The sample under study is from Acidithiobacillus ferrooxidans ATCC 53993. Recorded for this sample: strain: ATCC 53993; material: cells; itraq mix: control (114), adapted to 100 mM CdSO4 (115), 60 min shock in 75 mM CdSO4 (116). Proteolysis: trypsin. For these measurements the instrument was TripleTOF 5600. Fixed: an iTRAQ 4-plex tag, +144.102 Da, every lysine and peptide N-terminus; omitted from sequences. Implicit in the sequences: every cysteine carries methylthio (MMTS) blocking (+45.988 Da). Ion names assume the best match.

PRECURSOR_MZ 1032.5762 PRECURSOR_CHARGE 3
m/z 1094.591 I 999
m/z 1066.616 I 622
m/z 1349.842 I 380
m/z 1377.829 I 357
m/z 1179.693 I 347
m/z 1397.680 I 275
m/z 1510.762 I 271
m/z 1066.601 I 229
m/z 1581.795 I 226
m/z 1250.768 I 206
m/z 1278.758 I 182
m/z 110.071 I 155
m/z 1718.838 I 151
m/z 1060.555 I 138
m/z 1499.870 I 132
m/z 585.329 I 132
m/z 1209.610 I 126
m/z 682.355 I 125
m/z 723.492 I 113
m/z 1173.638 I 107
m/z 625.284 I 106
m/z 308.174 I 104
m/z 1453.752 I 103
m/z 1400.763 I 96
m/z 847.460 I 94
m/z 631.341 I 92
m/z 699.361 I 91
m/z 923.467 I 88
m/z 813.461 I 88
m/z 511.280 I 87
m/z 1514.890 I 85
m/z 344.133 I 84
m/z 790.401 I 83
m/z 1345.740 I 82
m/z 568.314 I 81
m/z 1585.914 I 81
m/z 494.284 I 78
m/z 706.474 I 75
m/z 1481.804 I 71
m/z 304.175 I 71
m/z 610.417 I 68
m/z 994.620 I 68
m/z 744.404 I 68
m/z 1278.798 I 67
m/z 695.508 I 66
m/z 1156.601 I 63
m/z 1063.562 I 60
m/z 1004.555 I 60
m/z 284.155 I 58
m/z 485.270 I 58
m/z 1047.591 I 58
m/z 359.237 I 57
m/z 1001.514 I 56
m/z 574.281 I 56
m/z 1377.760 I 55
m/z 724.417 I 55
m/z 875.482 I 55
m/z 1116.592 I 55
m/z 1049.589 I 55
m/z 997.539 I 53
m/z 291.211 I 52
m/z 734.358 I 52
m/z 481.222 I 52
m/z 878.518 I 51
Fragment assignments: imm(H) 110.07; y3 359.24; y5-NH3 568.31; y5 585.33; b4 610.42; y6-NH3 682.36; y6 699.36; b5-NH3 706.47; b5 723.49; b15^2+ 878.52; y9 997.54; b8-NH3 1049.59; b8 1066.62; y10 1094.59; b9 1179.69; y11 1209.61; a10 1250.77; b10 1278.76; a11 1349.84; b11 1377.83; y13 1397.68; y14 1510.76; b12 1514.89; y15 1581.80; b13 1585.91; y16 1718.84
Top candidate: RPIVIPMDIVVHAIGMDPNALNPEIAR
Est. probability: 99%
Formula: C135[13C]3H231N38[15N]O37S2
Calculated mass: 3094.6906 Da
Precursor mass error: +5.2 ppm
Cleavages seen: 16 of 26
Protein: CoB--CoM heterodisulfide reductase iron-sulfur subunit A family protein (DN052_09120, A0A2W1KMS7)
Protein's organism: Acidithiobacillus ferrooxidans